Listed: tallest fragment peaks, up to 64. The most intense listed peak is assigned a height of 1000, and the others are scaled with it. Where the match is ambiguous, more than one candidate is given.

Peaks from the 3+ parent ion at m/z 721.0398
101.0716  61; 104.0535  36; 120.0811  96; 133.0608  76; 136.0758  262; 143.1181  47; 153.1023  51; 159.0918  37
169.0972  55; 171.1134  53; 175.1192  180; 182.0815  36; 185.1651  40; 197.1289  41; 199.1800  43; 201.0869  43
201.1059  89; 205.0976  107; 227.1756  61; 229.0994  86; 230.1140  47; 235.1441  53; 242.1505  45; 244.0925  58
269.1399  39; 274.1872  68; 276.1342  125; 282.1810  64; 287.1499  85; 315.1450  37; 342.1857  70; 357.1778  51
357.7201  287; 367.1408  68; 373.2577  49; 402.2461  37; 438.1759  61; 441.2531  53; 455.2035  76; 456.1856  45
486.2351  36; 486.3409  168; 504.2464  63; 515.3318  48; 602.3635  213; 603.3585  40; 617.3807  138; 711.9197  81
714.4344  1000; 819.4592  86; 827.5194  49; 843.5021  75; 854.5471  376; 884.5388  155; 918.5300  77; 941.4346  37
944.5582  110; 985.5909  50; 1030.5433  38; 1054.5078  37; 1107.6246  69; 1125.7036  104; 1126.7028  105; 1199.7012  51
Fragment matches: immonium Q (101.0716) | immonium M (104.0535) | immonium F (120.0811) | int(GL-CO) (143.1181) | int(GL) (171.1134) | y1 (175.1192) | int(PM-CO) (201.1059) | b2 (205.0976) | int(PM) (229.0994) | int(GAL) (242.1505) | int(GAD) (244.0925) | y2 (274.1872) | b3 (276.1342) | int(LPM) (342.1857) | int(GALD) (357.1778) | y6(2+) (357.7201) | y3 (373.2577) | int(PMLV) (441.2531) | b5-H2O (486.2351) | y4 (486.3409) | b5 (504.2464) | y5 (617.3807) | y6 (714.4344) | y7 (827.5194) | y8 (884.5388) | y9 (985.5909)
Best match: FGALDVQSGADDTGLPMLVVR - high, 99%
Modifications: none; Elemental formula: C94H153N25O31S; Intensity explained: 53%; Bond coverage: 12 of 20; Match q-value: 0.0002

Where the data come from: The protease here was trypsin. The experiment used Q Exactive as its mass spectrometer.